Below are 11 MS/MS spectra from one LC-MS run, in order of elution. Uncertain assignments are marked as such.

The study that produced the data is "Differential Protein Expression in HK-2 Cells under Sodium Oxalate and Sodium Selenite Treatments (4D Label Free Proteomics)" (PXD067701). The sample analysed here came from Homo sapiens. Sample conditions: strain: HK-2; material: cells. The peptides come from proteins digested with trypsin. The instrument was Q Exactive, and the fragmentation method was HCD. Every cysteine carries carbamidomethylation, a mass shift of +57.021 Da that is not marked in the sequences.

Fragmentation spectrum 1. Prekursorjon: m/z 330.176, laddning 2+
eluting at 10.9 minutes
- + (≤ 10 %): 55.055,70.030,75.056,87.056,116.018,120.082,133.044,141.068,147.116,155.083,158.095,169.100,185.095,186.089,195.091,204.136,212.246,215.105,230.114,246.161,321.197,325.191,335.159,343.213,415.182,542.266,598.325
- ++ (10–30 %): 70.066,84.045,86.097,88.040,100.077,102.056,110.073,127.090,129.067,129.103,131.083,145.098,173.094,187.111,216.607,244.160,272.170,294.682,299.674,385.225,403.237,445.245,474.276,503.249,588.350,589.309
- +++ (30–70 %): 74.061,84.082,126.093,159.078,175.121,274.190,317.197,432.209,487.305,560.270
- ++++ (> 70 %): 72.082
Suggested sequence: unassigned

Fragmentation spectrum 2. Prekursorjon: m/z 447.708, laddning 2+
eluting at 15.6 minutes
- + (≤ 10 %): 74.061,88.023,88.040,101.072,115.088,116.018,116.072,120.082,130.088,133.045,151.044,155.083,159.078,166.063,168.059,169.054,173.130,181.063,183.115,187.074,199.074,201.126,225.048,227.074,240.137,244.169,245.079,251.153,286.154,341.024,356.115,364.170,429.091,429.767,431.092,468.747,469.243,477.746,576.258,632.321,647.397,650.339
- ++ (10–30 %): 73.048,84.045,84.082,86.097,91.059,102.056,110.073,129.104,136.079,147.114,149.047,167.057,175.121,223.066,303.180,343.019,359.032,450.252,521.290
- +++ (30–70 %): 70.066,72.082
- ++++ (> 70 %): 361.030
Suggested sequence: EDEAFQR [high, 85%] / something unlisted [very low, 15%]
Calculated mass: 893.3879 Da
Share of listed intensity explained: 17%
Bonds covered: 5 of 6
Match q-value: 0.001
Protein match: Plectin (PLEC, Q15149)
Cleavage: one end was not made by the enzyme
Matched peaks:
84.045 → imm. E-H2O
88.040 → imm. D
101.072 → imm. Q
102.056 → a(1)
120.082 → imm. F
175.121 → y(1)
245.079 → b(2)
286.154 → y(2)-NH3
303.180 → y(2)
356.115 → b(3)-H2O
450.252 → y(3)
521.290 → y(4)
632.321 → y(5)-H2O
650.339 → y(5)

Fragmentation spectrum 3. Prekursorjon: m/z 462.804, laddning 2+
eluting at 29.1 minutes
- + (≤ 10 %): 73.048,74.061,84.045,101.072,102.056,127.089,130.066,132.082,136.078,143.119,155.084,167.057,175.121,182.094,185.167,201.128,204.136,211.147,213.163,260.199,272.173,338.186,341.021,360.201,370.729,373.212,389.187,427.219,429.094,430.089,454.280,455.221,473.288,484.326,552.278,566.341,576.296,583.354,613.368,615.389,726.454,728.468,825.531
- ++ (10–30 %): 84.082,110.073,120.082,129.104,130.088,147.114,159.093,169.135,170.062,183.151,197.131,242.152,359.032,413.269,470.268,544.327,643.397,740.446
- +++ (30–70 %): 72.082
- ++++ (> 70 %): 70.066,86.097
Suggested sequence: VPIQQVLK [very high, 99%]
Calculated mass: 923.5804 Da
Share of listed intensity explained: 56%
Bonds covered: 6 of 7
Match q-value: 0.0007
Protein match: Heat shock 70 kDa protein 13 (HSPA13, P48723)
Cleavage: one end was not made by the enzyme
Matched peaks:
70.066 → imm. P
72.082 → imm. V
84.045 → imm. Q-NH3
84.082 → imm. K-NH3
86.097 → imm. L/I
101.072 → imm. Q
129.104 → y(1)-H2O
130.088 → y(1)-NH3
147.114 → y(1)
169.135 → a(2)
183.151 → internal-PI-CO
185.167 → internal-VL-CO
197.131 → b(2)
211.147 → internal-PI
213.163 → internal-VL
242.152 → internal-IQ
260.199 → y(2)
413.269 → y(7)^2+
566.341 → b(5)
615.389 → y(5)
728.468 → y(6)
825.531 → y(7)

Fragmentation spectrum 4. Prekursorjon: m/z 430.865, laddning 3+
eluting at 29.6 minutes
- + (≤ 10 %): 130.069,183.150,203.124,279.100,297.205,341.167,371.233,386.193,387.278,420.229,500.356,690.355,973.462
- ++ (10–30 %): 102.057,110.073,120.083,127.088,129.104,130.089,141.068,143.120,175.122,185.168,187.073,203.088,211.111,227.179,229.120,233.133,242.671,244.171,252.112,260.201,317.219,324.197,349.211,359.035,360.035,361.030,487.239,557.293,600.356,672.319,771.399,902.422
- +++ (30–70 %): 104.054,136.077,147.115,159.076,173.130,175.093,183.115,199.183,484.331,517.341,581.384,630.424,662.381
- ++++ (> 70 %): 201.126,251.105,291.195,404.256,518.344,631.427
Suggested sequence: DAMAMVDHCLK [very high, 99%]
Calculated mass: 1289.5566 Da
Share of listed intensity explained: 21%
Bonds covered: 9 of 10
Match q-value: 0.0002
Protein match: Matrin-3 (MATR3, P43243)
Cleavage: one end was not made by the enzyme
Matched peaks:
104.054 → imm. M
110.073 → imm. H
129.104 → y(1)-H2O
130.089 → y(1)-NH3
147.115 → y(1)
159.076 → a(2)
187.073 → b(2)
260.201 → y(2)
386.193 → y(6)^2+
420.229 → y(3)
487.239 → y(8)^2+
557.293 → y(4)
672.319 → y(5)
771.399 → y(6)
902.422 → y(7)
973.462 → y(8)

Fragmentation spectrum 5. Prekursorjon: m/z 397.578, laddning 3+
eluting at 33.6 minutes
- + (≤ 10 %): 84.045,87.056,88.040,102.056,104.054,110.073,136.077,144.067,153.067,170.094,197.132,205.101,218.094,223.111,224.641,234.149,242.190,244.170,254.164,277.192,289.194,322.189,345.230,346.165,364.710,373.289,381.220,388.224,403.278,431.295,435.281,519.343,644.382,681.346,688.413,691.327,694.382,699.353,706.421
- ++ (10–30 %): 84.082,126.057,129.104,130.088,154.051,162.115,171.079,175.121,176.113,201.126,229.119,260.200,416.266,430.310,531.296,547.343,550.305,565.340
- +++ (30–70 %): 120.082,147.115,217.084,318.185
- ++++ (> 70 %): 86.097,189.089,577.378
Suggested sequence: RPPPVLDALGR [high, 95%]
Calculated mass: 1189.6931 Da
Share of listed intensity explained: 19%
Bonds covered: 8 of 10
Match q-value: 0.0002
Protein match: Stalled ribosome sensor GCN1 (GCN1, Q92616)
Cleavage: one end was not made by the enzyme
Matched peaks:
86.097 → imm. L/I
88.040 → imm. D
175.121 → y(1)
176.113 → b(3)^2+
224.641 → b(4)^2+
254.164 → b(2)
345.230 → y(3)
416.266 → y(4)
531.296 → y(5)
547.343 → b(5)
644.382 → y(6)

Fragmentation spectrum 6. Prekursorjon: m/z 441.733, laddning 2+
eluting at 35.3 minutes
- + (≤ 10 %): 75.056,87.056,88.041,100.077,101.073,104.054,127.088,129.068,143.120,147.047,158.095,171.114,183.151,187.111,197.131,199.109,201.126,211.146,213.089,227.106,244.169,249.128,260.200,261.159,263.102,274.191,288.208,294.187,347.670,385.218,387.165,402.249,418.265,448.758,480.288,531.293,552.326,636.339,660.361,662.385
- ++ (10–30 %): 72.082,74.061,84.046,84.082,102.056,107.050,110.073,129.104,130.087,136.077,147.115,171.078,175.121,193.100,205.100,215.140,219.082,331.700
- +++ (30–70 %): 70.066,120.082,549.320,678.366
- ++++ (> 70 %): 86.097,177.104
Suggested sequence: GFEFQVR [very high, 98%]
Calculated mass: 881.4396 Da
Share of listed intensity explained: 44%
Bonds covered: 5 of 6
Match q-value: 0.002
Protein match: WD repeat and FYVE domain-containing protein 1 (WDFY1, Q8IWB7)
Cleavage: one end was not made by the enzyme
Matched peaks:
72.082 → imm. V
84.046 → imm. E-H2O
101.073 → imm. Q
102.056 → imm. E
120.082 → imm. F
158.095 → y(1)-NH3
175.121 → y(1)
177.104 → a(2)
205.100 → b(2)
274.191 → y(2)
402.249 → y(3)
549.320 → y(4)
678.366 → y(5)

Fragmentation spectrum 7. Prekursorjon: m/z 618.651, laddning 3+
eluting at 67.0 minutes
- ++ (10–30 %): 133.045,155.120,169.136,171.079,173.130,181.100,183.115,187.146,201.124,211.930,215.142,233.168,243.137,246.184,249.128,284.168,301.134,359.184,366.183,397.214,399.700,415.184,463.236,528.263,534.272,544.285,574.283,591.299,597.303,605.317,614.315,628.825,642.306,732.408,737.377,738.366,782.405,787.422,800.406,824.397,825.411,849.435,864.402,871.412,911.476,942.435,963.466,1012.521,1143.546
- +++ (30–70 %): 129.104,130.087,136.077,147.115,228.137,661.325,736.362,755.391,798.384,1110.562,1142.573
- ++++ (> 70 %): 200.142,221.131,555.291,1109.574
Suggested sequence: MSPPPGNAGPVIMSIEEK [low, 60%] / something unlisted [low, 40%]
Matched peaks:
129.104 → y(1)-H2O
130.087 → y(1)-NH3
147.115 → y(1)
605.317 → y(5)
736.362 → y(6)
849.435 → y(7)

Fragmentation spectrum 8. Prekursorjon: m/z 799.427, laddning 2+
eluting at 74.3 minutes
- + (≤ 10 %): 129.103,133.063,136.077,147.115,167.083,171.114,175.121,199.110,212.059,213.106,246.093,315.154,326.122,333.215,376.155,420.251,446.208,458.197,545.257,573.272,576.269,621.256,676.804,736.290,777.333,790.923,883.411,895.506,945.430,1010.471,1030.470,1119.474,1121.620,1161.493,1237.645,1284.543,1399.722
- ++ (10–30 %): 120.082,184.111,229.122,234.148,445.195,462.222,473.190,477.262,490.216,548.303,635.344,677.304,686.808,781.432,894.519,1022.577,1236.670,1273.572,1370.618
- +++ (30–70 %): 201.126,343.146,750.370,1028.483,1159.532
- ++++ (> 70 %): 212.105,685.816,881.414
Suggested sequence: TPYDVQLGYSVLSR [high, 90%]
Calculated mass: 1596.8148 Da
Share of listed intensity explained: 12%
Bonds covered: 7 of 13
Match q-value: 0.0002
Protein match: Midasin (MDN1, Q9NU22)
Cleavage: one end was not made by the enzyme
Matched peaks:
136.077 → imm. Y
171.114 → a(2)
175.121 → y(1)
199.110 → b(2)
576.269 → b(5)
781.432 → y(7)
790.923 → prec-NH3^2+
894.519 → y(8)
1022.577 → y(9)
1121.620 → y(10)
1236.670 → y(11)
1399.722 → y(12)

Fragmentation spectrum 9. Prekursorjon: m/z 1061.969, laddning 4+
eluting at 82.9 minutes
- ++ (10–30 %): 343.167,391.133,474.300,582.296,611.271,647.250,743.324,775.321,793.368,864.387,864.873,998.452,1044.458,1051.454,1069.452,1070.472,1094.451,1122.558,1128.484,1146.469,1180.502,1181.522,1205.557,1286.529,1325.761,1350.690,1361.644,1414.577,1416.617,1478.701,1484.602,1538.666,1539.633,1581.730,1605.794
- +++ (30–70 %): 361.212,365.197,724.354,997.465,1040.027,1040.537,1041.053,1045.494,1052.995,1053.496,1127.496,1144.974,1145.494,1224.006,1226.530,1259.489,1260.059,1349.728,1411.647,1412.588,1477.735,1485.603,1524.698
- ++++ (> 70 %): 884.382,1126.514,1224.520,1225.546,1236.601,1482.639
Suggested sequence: NHIMDLCIECQANQASATSEECTVAWGVCNHAFHFH [high, 90%]
Calculated mass: 4243.7816 Da
Share of listed intensity explained: 39%
Bonds covered: 19 of 35
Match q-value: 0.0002
Protein match: E3 ubiquitin-protein ligase RBX1 (RBX1, P62877)
Cleavage: one end was not made by the enzyme
Matched peaks:
365.197 → b(3)
391.133 → internal-ECT
611.271 → b(5)
724.354 → b(6)
743.324 → b(12)^2+
864.387 → b(14)^2+
884.382 → b(7)
997.465 → b(8)
1069.452 → y(8)
1094.451 → y(18)^2+
1126.514 → b(9)
1128.484 → b(20)-H2O^2+
1144.974 → y(19)^2+
1180.502 → y(20)^2+
1224.006 → y(21)^2+
1225.546 → y(10)
1286.529 → b(10)
1411.647 → y(11)
1414.577 → b(11)
1482.639 → y(12)
1485.603 → b(12)
1581.730 → y(13)

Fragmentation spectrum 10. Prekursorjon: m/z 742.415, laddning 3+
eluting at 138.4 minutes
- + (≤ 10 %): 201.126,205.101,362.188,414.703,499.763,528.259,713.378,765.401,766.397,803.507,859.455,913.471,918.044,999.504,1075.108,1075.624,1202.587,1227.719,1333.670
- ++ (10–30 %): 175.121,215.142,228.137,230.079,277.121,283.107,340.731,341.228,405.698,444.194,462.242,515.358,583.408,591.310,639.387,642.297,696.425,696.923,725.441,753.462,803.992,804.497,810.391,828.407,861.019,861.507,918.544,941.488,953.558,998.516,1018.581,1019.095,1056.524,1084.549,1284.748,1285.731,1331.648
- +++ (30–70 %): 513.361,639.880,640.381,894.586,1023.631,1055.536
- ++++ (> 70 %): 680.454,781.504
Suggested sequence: M[Oxidation]S[Dehydrated]VQPTVSLGGFEITPPVVLR [moderate, 65%] / M[Oxidation]SVQPT[Dehydrated]VSLGGFEITPPVVLR [very low, 10%] / M[Oxidation]SVQPTVS[Dehydrated]LGGFEITPPVVLR [very low, 10%] / something unlisted [very low, 15%]
The peaks do not settle the modification site.
Protein match: Nucleophosmin (NPM1, P06748)
Matched peaks for the first candidate:
175.121 → y(1)
201.126 → internal-TV
205.101 → internal-GF
215.142 → internal-IT
228.137 → internal-VQ
277.121 → internal-FE
340.731 → y(6)^2+
444.194 → b(4)
583.408 → y(5)
642.297 → b(6)
680.454 → y(6)
781.504 → y(7)
810.391 → b(8)-H2O
828.407 → b(8)
894.586 → y(8)
941.488 → b(9)
998.516 → b(10)
1023.631 → y(9)
1055.536 → b(11)
1202.587 → b(12)
1227.719 → y(11)
1284.748 → y(12)
1331.648 → b(13)

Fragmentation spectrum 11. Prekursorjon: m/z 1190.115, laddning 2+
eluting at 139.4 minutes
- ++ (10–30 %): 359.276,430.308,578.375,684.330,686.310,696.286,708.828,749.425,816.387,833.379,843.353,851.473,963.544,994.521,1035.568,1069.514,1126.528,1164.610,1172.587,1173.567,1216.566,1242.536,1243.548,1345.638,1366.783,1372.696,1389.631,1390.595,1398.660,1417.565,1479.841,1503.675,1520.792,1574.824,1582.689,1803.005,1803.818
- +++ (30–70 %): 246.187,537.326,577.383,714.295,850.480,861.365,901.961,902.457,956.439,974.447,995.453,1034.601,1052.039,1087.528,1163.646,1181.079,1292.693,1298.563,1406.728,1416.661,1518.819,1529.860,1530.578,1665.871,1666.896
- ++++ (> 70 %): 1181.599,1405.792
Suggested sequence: EFN[Deamidated]GQHFILEEAITGDFALVK [high, 95%]
Calculated mass: 2378.1794 Da
Share of listed intensity explained: 56%
Bonds covered: 16 of 20
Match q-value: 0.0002
Protein match: Succinyl-CoA:3-ketoacid coenzyme A transferase 1, mitochondrial (OXCT1, P55809)
Matched peaks:
246.187 → y(2)
359.276 → y(3)
430.308 → y(4)
577.383 → y(5)
696.286 → b(6)-H2O
708.828 → b(12)^2+
714.295 → b(6)
749.425 → y(7)
843.353 → b(7)-H2O
850.480 → y(8)
861.365 → b(7)
956.439 → b(8)-H2O
963.544 → y(9)
974.447 → b(8)
994.521 → y(18)^2+
1034.601 → y(10)
1052.039 → y(19)^2+
1069.514 → b(9)-H2O
1087.528 → b(9)
1163.646 → y(11)
1181.079 → prec-H2O^2+
1181.599 → prec-NH3^2+
1216.566 → b(10)
1292.693 → y(12)
1345.638 → b(11)
1398.660 → b(12)-H2O
1405.792 → y(13)
1416.661 → b(12)
1518.819 → y(14)
1803.005 → y(16)